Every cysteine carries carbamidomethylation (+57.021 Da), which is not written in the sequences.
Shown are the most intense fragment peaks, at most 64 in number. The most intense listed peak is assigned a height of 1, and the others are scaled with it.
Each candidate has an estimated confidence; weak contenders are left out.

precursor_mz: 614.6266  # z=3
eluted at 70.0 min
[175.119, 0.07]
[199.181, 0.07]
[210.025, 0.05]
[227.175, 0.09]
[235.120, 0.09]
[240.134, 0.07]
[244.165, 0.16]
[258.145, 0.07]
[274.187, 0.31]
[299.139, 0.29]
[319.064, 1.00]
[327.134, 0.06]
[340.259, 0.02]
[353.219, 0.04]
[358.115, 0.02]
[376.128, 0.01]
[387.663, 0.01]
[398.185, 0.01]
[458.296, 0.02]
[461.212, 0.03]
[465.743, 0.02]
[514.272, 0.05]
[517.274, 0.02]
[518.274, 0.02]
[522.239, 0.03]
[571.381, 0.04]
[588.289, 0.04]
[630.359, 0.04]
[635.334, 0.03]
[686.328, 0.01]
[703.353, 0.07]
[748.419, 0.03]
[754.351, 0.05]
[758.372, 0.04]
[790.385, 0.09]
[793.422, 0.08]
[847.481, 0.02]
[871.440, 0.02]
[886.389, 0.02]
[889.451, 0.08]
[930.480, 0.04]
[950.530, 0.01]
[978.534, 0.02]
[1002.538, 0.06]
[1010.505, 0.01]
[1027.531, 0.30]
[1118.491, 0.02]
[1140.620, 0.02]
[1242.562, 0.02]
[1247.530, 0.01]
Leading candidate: YYAGSCLPHYIQDVR
Match probability: 99%
Also possible: nothing close
Mods: only the fixed ones; Molecular formula: C83H120N22O24S; Precursor mass error: +0.7 ppm; Intensity explained: 37%; Cleavages seen: 9 of 14; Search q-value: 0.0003; Protein: Complement component C8 beta chain (c8b, A0A1S3R506); Position in protein: 846-860; Protein's organism: Salmo salar; Neutral mass: 1840.858 Da; Order not shown by the fragments: A3-C6, Q12-D13
Peak labels: y2 = 274.187, y8 = 1027.531, a2 = 299.139, y6 = 793.422, y1 = 175.119, b2 = 327.134, internal-PHYIQD = 754.351, y8++ = 514.272, y5 = 630.359, y7 = 930.480, y13++ = 758.372, y7++ = 465.743, y9 = 1140.620, y4 = 517.274, internal-PHY = 398.185, y8-NH3 = 1010.505, internal-AGSC = 376.128
Probably mixed in: RAYMLLVMPHEGSSLHDMESR, 4+, precursor 615.55. Ions: b5 = 635.334, b6 = 748.419, b7 = 847.481, y10 = 1118.491, y11 = 1247.530

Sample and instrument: The origin of the sample is Salmo salar. Sample details: material: blood plasma. The protease here was trypsin. Spectra were acquired on Q Exactive.